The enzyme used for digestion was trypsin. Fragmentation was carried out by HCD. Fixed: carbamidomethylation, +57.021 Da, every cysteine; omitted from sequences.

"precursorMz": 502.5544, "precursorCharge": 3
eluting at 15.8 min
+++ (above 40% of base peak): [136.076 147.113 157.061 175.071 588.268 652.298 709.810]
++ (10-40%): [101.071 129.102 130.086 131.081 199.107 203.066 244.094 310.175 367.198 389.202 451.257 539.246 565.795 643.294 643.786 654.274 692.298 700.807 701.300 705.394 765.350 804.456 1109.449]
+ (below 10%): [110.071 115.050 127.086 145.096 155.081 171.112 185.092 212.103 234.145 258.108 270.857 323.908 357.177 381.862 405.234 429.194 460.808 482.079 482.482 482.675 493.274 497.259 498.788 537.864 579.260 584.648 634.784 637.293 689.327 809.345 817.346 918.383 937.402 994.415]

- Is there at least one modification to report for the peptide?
  Yes, the peptide carries deamidation on N2.

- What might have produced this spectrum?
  {"SN(deam)QTRTYDGDGYK": "very strong"}

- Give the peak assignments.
  147.113,y1
310.175,y2
367.198,y3
539.246,y5
654.274,y6
817.346,y7
918.383,y8
652.298,y11^2
709.810,y12^2
203.066,b2
588.268,b5
689.327,b6
129.102,y1-H2O
130.086,y1-NH3
579.260,y10-H2O^2
643.294,y11-H2O^2
643.786,y11-NH3^2
700.807,y12-H2O^2
701.300,y12-NH3^2
175.071,a2
244.094,N(deam)Q internal
101.071,imm Q
136.076,imm Y

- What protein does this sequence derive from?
  Diphosphoinositol polyphosphate phosphohydrolase 1 (NUDT3, O95989), residues 6 to 18.

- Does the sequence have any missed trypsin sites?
  Yes, 1; the enzyme did not cut after R5.